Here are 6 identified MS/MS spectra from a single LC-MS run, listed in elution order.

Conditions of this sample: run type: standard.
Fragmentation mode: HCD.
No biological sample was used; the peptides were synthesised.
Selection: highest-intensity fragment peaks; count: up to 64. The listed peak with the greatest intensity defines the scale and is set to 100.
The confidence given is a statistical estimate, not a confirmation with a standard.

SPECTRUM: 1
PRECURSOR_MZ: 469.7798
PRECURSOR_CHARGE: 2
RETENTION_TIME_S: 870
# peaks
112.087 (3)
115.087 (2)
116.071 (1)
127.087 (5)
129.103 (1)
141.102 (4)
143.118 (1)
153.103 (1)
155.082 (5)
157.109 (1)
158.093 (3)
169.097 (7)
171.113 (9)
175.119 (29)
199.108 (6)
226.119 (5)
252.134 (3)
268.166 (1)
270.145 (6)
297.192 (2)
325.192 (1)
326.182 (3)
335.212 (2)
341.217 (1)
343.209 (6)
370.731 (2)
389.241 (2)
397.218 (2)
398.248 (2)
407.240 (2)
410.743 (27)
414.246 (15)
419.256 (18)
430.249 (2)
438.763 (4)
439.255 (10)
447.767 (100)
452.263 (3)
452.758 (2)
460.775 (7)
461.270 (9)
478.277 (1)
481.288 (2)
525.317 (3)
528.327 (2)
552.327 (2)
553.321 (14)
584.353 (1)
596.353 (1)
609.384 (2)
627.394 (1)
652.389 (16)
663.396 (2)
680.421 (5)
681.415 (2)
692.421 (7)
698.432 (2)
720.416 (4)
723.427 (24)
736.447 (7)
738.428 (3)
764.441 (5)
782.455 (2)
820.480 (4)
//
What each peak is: 175.119 (y1); 343.209 (y3); 414.246 (y4); 335.212 (y6++); 370.731 (y7++); 419.256 (y8++); 199.108 (b2); 270.145 (b3); 525.317 (b5); 596.353 (b6); 764.441 (b8); 157.109 (y1-H2O); 158.093 (y1-NH3); 326.182 (y3-NH3); 397.218 (y4-NH3); 553.321 (y5-NH3); 652.389 (y6-NH3); 723.427 (y7-NH3); 820.480 (y8-NH3); 410.743 (y8-NH3++); 252.134 (b3-H2O); 171.113 (a2); 736.447 (a8); 460.775 (parent-H2O++); 461.270 (parent-NH3++); 141.102 (int. PA-CO); 169.097 (int. PA); 268.166 (int. PAV); 112.087 (imm. R-NH3)
Proposed peptide: TPAVRAPAR, probability 0.99
Elemental formula: C40H71N15O11 | Calculated monoisotopic mass: 937.5457 Da | Matched intensity: 55% | Backbone bonds with an ion: 6 of 8 | Precursor neutral mass: 937.545 Da

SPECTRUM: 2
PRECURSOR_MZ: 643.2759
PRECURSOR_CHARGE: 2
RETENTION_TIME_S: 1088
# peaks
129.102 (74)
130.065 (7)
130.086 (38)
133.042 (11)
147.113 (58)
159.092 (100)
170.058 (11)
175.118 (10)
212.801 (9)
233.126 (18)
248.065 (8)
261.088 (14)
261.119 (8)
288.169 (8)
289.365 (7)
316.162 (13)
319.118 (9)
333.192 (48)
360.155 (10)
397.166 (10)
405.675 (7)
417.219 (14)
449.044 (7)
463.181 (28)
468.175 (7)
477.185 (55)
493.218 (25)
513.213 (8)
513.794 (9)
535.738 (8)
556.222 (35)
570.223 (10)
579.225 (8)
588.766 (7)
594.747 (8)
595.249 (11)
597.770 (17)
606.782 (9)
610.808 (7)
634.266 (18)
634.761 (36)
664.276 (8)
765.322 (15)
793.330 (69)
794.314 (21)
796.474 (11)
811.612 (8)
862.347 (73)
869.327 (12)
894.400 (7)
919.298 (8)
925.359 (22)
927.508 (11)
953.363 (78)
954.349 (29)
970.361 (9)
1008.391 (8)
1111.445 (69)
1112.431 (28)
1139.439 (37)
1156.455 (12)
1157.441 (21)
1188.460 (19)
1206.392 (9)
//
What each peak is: 147.113 (y1); 333.192 (y2); 493.218 (y3); 869.327 (y6); 513.213 (y7++); 594.747 (y8++); 261.119 (b2); 417.219 (b3); 664.276 (b5); 793.330 (b6); 397.166 (b6++); 953.363 (b7); 477.185 (b7++); 1139.439 (b8); 570.223 (b8++); 129.102 (y1-H2O); 130.086 (y1-NH3); 316.162 (y2-NH3); 1008.391 (y7-NH3); 468.175 (b7-H2O++); 233.126 (a2); 925.359 (a7); 1111.445 (a8); 634.266 (parent-H2O++); 634.761 (parent-NH3++); 133.042 (imm. C(cam)); 159.092 (imm. W); 595.249 (y8++ iso1)
Proposed peptide: PYRC[+57.0215]SEC[+57.0215]WK, probability 0.99
Elemental formula: C55H80N16O16S2 | Calculated monoisotopic mass: 1284.5380 Da | Matched intensity: 63% | Backbone bonds with an ion: 7 of 8 | Precursor neutral mass: 1284.537 Da

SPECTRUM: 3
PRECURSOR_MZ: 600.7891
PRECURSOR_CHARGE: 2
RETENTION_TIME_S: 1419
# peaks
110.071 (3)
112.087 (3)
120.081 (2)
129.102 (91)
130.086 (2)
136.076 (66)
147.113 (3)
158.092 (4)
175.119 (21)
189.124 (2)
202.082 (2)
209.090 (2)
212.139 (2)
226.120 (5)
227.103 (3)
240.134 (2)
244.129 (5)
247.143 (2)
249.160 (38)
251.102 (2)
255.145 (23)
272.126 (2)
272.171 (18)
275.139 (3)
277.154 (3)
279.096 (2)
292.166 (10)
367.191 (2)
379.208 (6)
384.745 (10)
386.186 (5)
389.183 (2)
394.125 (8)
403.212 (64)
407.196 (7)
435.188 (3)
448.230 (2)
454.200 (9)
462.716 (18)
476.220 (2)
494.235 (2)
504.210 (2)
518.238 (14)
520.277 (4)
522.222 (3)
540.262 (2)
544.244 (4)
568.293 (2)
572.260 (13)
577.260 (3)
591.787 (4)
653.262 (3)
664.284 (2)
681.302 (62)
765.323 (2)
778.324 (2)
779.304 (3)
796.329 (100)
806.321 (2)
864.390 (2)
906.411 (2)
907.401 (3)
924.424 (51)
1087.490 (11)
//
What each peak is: 175.119 (y1); 272.171 (y2); 403.212 (y3); 518.238 (y4); 681.302 (y5); 796.329 (y6); 924.424 (y7); 462.716 (y7++); 1087.490 (y8); 544.244 (y8++); 277.154 (b2); 520.277 (b4); 158.092 (y1-NH3); 255.145 (y2-NH3); 386.186 (y3-NH3); 778.324 (y6-H2O); 779.304 (y6-NH3); 906.411 (y7-H2O); 907.401 (y7-NH3); 454.200 (y7-NH3++); 249.160 (a2); 591.787 (parent-H2O++); 244.129 (int. KD); 251.102 (int. DY-CO); 279.096 (int. DY); 292.166 (int. YK); 394.125 (int. DYD); 407.196 (int. YKD); 522.222 (int. KDYD); 112.087 (imm. R-NH3); 136.076 (imm. Y)
Proposed peptide: LYKDYDMPR, probability 0.99
Elemental formula: C54H81N13O16S | Calculated monoisotopic mass: 1199.5645 Da | Matched intensity: 75% | Backbone bonds with an ion: 8 of 8 | Precursor neutral mass: 1199.564 Da

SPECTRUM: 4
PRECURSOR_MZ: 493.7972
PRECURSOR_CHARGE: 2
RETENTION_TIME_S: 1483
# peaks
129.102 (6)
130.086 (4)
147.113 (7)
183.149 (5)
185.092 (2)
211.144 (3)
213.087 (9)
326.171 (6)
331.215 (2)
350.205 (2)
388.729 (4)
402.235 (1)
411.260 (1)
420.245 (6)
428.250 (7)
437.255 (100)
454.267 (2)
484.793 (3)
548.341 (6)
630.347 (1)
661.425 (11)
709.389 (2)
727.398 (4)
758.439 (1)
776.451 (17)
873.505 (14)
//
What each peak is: 147.113 (y1); 420.245 (y4); 548.341 (y5); 661.425 (y6); 331.215 (y6++); 776.451 (y7); 388.729 (y7++); 873.505 (y8); 437.255 (y8++); 211.144 (b2); 326.171 (b3); 129.102 (y1-H2O); 130.086 (y1-NH3); 402.235 (y4-H2O); 758.439 (y7-H2O); 428.250 (y8-H2O++); 183.149 (a2); 484.793 (parent-H2O++); 185.092 (int. PD-CO); 213.087 (int. PD); 454.267 (int. PDLK)
Proposed peptide: LPDLKSSVK, probability 0.99
Elemental formula: C44H79N11O14 | Calculated monoisotopic mass: 985.5808 Da | Matched intensity: 96% | Backbone bonds with an ion: 6 of 8 | Precursor neutral mass: 985.580 Da

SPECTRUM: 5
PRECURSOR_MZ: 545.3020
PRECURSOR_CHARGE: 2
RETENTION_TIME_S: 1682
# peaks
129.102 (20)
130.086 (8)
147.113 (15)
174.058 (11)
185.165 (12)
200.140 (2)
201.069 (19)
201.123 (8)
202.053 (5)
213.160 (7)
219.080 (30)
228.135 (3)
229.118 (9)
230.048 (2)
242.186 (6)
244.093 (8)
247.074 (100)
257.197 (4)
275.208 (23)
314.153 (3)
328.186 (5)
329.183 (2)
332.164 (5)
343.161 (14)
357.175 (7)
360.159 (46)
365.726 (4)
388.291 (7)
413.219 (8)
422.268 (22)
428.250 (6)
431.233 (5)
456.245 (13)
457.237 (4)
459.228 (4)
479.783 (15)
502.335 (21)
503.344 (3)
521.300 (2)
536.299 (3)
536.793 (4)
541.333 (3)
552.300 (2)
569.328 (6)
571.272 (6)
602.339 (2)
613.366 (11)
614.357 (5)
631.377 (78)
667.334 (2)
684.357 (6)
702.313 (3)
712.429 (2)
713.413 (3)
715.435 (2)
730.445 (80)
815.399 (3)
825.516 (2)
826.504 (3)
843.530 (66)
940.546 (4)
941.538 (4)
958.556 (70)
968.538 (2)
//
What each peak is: 147.113 (y1); 275.208 (y2); 388.291 (y3); 502.335 (y4); 631.377 (y5); 730.445 (y6); 365.726 (y6++); 843.530 (y7); 422.268 (y7++); 958.556 (y8); 479.783 (y8++); 247.074 (b2); 360.159 (b3); 459.228 (b4); 702.313 (b6); 815.399 (b7); 129.102 (y1-H2O); 130.086 (y1-NH3); 257.197 (y2-H2O); 613.366 (y5-H2O); 712.429 (y6-H2O); 713.413 (y6-NH3); 825.516 (y7-H2O); 826.504 (y7-NH3); 940.546 (y8-H2O); 941.538 (y8-NH3); 219.080 (a2); 332.164 (a3); 431.233 (a4); 536.299 (parent-H2O++); 536.793 (parent-NH3++); 185.165 (int. LV-CO); 200.140 (int. NI-CO); 201.123 (int. DL-CO); 213.160 (int. LV); 228.135 (int. NI); 229.118 (int. DL); 242.186 (int. IK); 244.093 (int. EN); 328.186 (int. DLV); 343.161 (int. VEN); 357.175 (int. ENI); 456.245 (int. LVEN)
Proposed peptide: MDLVENIKK, probability 0.99
Elemental formula: C47H84N12O15S | Calculated monoisotopic mass: 1088.5900 Da | Matched intensity: 88% | Backbone bonds with an ion: 8 of 8 | Precursor neutral mass: 1088.589 Da

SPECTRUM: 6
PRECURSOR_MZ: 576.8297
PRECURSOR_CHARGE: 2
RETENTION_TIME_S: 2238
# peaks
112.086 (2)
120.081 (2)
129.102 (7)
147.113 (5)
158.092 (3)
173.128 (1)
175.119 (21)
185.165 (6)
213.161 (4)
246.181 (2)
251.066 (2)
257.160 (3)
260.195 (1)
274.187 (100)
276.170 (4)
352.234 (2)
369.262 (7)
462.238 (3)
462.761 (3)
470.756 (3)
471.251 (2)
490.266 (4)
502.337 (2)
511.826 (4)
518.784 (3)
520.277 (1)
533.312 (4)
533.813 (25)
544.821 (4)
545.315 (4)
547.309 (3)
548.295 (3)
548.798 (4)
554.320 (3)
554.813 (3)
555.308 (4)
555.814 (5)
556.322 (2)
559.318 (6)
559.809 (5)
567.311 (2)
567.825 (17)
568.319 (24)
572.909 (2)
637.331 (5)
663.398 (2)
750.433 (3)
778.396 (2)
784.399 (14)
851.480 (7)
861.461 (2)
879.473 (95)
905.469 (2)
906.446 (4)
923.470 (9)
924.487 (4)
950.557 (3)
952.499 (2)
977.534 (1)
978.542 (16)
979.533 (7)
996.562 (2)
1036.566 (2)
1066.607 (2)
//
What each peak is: 175.119 (y1); 274.187 (y2); 490.266 (y4); 637.331 (y5); 784.399 (y6); 470.756 (y7++); 213.161 (b2); 369.262 (b3); 663.398 (b5); 750.433 (b6); 879.473 (b7); 978.542 (b8); 158.092 (y1-NH3); 257.160 (y2-NH3); 923.470 (y7-NH3); 462.238 (y7-NH3++); 1036.566 (y8-NH3); 518.784 (y8-NH3++); 352.234 (b3-NH3); 861.461 (b7-H2O); 185.165 (a2); 851.480 (a7); 567.825 (parent-H2O++); 568.319 (parent-NH3++); 112.086 (imm. R-NH3); 120.081 (imm. F)
Proposed peptide: VLRFFSEVR, probability 0.99
Elemental formula: C54H85N15O13 | Calculated monoisotopic mass: 1151.6451 Da | Matched intensity: 72% | Backbone bonds with an ion: 7 of 8 | Precursor neutral mass: 1151.645 Da